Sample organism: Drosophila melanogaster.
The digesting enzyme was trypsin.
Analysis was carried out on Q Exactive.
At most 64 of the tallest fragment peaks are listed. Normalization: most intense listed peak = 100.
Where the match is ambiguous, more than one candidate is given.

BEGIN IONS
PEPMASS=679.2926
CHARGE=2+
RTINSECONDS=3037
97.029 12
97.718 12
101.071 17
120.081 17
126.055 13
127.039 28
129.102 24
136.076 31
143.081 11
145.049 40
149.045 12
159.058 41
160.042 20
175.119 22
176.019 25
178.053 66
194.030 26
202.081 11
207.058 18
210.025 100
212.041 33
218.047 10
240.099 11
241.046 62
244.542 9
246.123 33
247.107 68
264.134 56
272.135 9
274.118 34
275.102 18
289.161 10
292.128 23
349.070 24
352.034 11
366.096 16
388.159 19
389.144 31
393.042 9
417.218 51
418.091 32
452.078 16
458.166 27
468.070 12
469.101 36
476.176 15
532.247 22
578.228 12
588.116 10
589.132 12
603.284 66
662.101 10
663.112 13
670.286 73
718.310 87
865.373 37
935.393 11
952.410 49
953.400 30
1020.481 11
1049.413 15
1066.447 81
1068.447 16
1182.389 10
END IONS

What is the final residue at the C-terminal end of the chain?
That is arginine (R).

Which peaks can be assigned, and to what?
718.31 → y6
1066.45 → y9
670.29 → parent-H2O^2+
603.28 → y5
264.13 → a2
417.22 → y3
952.41 → y8
865.37 → y7
274.12 → b2-H2O
389.14 → b3-NH3
136.08 → imm(Y)
292.13 → b2
175.12 → y1
532.25 → y4
388.16 → b3-H2O
275.10 → b2-NH3
120.08 → imm(F)
101.07 → a1
476.18 → b4-NH3
202.08 → int(NS)
289.16 → y2
272.14 → y2-NH3

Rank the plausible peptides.
- QYNSFDADQNR (0.99)

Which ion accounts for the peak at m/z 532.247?
Identity of m/z 532.247: y4 - the last 4 residues (DQNR), charge 1+.